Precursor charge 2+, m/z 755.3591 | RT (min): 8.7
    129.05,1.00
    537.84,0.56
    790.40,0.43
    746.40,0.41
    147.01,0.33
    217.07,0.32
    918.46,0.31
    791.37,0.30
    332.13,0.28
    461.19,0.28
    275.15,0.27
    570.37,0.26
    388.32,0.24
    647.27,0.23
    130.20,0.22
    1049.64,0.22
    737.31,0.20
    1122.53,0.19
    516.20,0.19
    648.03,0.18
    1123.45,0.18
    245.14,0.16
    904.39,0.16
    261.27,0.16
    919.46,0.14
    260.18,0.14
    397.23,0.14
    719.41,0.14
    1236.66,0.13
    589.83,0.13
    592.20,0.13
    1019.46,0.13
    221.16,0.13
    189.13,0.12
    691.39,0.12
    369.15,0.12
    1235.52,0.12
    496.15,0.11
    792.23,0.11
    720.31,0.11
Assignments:
129.05	y1-H2O
147.01	y1
189.13	a2
217.07	b2
275.15	y2
332.13	b3
388.32	y3
461.19	b4
589.83	y10++
592.20	b5
647.27	y11++
719.41	y6
720.31	b6
746.40	prec-H2O++
790.40	y7
918.46	y8
919.46	y8 isotope
1049.64	y9
1122.53	b10
1235.52	b11
Candidate sequences:
  SEDEMKASEDLKK, probability 99%
Mods: none | Chemical formula: C61H104N16O26S | Monoisotopic mass: 1508.7028 Da | Error: +0.5 ppm | Explained intensity: 59%

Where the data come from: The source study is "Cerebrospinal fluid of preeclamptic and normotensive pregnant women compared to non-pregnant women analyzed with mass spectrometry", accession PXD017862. Material from Homo sapiens was analysed. The sample: material: cerebrospinal fluid; clinical group: preeclampsia. The peptides come from proteins digested with trypsin. MS instrument: Orbitrap Fusion Lumos. Low-resolution MS/MS; allow 0.5 m/z on fragment masses.